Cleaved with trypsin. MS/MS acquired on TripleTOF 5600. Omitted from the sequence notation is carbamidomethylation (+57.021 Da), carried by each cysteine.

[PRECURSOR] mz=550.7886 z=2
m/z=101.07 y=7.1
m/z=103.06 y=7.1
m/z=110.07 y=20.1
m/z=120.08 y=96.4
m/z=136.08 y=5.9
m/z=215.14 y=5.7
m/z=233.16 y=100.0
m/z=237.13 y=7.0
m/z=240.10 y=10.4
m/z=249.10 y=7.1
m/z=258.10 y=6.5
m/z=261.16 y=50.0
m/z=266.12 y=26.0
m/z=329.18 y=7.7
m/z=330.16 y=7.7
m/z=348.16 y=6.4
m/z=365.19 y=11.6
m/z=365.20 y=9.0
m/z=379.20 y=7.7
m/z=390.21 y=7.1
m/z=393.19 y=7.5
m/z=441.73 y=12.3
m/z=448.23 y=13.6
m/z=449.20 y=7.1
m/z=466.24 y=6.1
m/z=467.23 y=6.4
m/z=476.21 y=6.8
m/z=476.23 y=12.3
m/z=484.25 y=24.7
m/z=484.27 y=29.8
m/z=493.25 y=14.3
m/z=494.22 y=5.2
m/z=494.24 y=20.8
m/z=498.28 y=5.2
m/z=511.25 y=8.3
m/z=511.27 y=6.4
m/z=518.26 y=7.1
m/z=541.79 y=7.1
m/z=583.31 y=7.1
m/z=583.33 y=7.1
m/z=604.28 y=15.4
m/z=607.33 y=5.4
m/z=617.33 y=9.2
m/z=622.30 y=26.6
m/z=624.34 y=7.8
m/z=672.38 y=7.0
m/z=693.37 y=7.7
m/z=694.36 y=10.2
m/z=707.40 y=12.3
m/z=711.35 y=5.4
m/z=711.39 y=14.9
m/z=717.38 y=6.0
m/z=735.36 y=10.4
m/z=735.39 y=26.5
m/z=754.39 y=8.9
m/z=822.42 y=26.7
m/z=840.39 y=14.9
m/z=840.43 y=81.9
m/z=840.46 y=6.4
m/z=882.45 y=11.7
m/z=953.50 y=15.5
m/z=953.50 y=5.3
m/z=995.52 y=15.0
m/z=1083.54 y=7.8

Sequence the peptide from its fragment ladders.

Taking the precursor at m/z 550.7886 with its charge of 2+, we get a neutral mass of 1099.563 Da.

The y-ion series, read from the C-terminus, with a start of 19.018 (water plus a proton):
y(n) 484.25: +465.23 = an open gap
y(n) 583.31: +99.06 = V
y(n) 711.39: +128.08 = Q
y(n) 840.43: +129.04 = E
y(n) 953.50: +113.07 = L/I
Gap from the last y ion to MH+: 147.07 = F

The b series goes from the N-terminus, and its starting value is a proton (1.007):
b2 261.16: +260.15 = a gap that could be F + L/I
b3 390.21: +129.05 = E
b4 518.26: +128.05 = Q
b5 617.33: +99.07 = V
b6 754.39: +137.06 = H
b7 882.45: +128.06 = Q
b8 995.52: +113.07 = L/I
From the last b ion to the whole peptide (MH+ - H2O): 87.04 = S

Result: FLEQVHQLS, 1099.566 Da (calculated). The mass differences alone cannot distinguish L from I.

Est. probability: 99%
Peak assignments: y4 484.25 | y5 +V 583.31 | y6 +Q 711.39 | y7 +E 840.43 | y8 +L 953.50 | b2 +FL 261.16 | b3 +E 390.21 | b4 +Q 518.26 | b5 +V 617.33 | b6 +H 754.39 | b7 +Q 882.45 | b7(2+) 441.73 | b8 +L 995.52 | b8(2+) 498.28 | y3-H2O 329.18 | y3-NH3 330.16 | y4-H2O 466.24 | y4-NH3 467.23 | y6-H2O 693.37 | y6-NH3 694.36 | y7-H2O 822.42 | a2 233.16 | prec-H2O(2+) 541.79 | int(VH) 237.13 | int(HQ) 266.12 | int(QVH) 365.19 | int(HQL) 379.20 | int(QVHQ) 493.25 | int(EQVH) 494.24 | immonium Q 101.07 | immonium H 110.07 | immonium F 120.08